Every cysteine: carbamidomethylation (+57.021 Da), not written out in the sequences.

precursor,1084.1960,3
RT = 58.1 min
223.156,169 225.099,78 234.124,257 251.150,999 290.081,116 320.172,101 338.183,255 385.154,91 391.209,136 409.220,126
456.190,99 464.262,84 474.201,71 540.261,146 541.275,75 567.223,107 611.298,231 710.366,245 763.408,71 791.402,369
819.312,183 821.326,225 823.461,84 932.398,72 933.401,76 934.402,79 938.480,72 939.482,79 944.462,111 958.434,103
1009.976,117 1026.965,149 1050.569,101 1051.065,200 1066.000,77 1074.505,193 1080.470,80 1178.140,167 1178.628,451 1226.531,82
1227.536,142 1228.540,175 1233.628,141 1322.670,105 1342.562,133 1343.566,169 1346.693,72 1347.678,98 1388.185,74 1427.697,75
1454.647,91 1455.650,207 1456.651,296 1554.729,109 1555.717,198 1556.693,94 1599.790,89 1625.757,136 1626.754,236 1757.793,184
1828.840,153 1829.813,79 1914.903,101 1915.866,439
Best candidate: RGWMFIPPYNSFDVIEGQGTIAHELMNK - toss-up
Measured neutral mass: 3249.566 Da
Matched peaks: a6+ at 763.408, b6+ at 791.402, y8-NH3+ at 938.480, y8-NH3+ M+1 at 939.482, y13+ at 1427.697

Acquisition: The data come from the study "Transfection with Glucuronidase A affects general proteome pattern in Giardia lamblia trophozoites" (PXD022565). The analysed material came from Giardia duodenalis assemblage B. Conditions of this sample: strain: WBC6; material: trophozoites; genotype: wild type (untransfected); medium: modified TYI-S-33. The digesting enzyme was trypsin. Which instrument and fragmentation? Q Exactive HF and HCD.